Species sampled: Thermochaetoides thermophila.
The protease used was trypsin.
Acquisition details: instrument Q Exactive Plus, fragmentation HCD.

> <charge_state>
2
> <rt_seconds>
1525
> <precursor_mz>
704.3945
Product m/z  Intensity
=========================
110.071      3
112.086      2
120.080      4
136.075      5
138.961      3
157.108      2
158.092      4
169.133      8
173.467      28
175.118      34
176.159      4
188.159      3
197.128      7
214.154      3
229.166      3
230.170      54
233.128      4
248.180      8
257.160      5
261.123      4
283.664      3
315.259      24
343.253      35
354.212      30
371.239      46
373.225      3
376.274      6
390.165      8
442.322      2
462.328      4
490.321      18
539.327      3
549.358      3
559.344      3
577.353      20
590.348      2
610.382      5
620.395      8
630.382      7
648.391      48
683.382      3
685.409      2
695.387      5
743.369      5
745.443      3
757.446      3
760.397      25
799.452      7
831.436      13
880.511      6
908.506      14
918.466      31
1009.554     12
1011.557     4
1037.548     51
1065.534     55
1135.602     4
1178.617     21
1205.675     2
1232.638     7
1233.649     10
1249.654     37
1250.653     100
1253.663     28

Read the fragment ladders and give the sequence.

Neutral precursor mass: 1406.774 Da, from m/z 704.3945 at charge 2+.

Starting from water plus a proton (19.018), the y series reads from the C-terminus:
y1 175.118: +156.100 = R
y3 371.239: +196.121 = a gap that could be P + V
y? 760.397: +389.158 = a gap of unknown composition
y? 831.436: +71.039 = A
y? 918.466: +87.030 = S
y? 1065.534: +147.068 = F
From the final y ion to the whole peptide (MH+): 342.25 = L/I with the terminal +229.16

The b-ion series, read from the N-terminus, with a start of 1.007 (one proton):
b1 343.253: +342.246 = L/I with the terminal +229.16
b2 490.321: +147.068 = F
b3 577.353: +87.032 = S
b4 648.391: +71.038 = A
b5 745.443: +97.052 = P
b6 908.506: +163.063 = Y
b7 1037.548: +129.042 = E
MH+ - H2O - last b ion: 352.22 = a gap of unknown composition

Sequence with mass gaps: (+229.16)-LFSAPYE(196.121 Da)R. L is written for L/I.

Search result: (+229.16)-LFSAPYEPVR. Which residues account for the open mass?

PV weighs 196.121, for the gap of 196.121.
Peptide mass: 1406.776 Da (calculated).

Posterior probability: 99%
Fragment annotation: 175.118 y1 | 371.239 y3 | 760.397 y6 | 831.436 y7 | 918.466 y8 | 1065.534 y9 | 343.253 b1 | 490.321 b2 | 577.353 b3 | 648.391 b4 | 745.443 b5 | 908.506 b6 | 1037.548 b7 | 157.108 y1-H2O | 158.092 y1-NH3 | 257.160 y2-NH3 | 354.212 y3-NH3 | 743.369 y6-NH3 | 559.344 b3-H2O | 630.382 b4-H2O | 315.259 a1 | 462.328 a2 | 549.358 a3 | 620.395 a4 | 880.511 a6 | 1009.554 a7 | 695.387 precursor-H2O^2 | 169.133 int PV-CO | 197.128 int PV | 233.128 int PY-CO | 261.123 int PY | 390.165 int PYE | 112.086 imm R-NH3 | 120.080 imm F | 136.075 imm Y | 230.170 tag ion